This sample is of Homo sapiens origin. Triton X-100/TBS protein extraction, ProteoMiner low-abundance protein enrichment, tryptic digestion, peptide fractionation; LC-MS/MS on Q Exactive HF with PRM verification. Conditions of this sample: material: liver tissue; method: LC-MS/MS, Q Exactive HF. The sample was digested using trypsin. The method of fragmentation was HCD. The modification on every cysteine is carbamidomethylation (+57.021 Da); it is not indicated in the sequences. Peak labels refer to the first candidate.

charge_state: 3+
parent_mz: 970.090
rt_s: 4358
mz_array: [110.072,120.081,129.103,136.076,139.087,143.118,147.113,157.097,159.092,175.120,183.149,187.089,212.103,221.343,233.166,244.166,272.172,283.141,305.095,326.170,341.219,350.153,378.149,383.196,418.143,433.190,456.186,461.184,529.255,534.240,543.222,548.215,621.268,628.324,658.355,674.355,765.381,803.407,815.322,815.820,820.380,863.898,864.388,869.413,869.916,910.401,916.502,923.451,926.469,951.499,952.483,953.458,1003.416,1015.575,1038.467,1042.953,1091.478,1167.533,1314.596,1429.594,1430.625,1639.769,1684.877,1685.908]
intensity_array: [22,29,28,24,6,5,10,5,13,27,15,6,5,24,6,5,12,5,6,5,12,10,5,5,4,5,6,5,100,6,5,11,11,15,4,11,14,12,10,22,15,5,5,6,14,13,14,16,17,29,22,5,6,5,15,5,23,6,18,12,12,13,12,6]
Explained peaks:
ion	m/z
y1 +R	175.120
y2 +P	272.172
y4 +PC	529.255
y5 +V	628.324
y6 +H	765.381
y6²⁺	383.196
y8 +SA	923.451
y9 +D	1038.467
y10 +E	1167.533
y11 +F	1314.596
y12 +D	1429.594
y14 +PI	1639.769
y14²⁺	820.380
y15²⁺ +S	863.898
y18²⁺ +WGD	1042.953
y19²⁺ +P	1091.478
int(GV-CO)	129.103
int(GV)	157.097
int(PID)	326.170
int(PWGD)	456.186
int(PWGDS)	543.222
imm(H)	110.072
imm(F)	120.081
imm(Y)	136.076
imm(W)	159.092
Peptide: [+42.0106]-M[+15.9949]MYGVSPWGDSPIDFEDSAHVPCPR, probability 0.45; or [+42.0106]-MM[+15.9949]YGVSPWGDSPIDFEDSAHVPCPR, probability 0.45
The doubt is over which residue is modified.
From protein: Acetyl-CoA carboxylase 1 (ACACA, Q13085); Precursor neutral mass: 2907.248 Da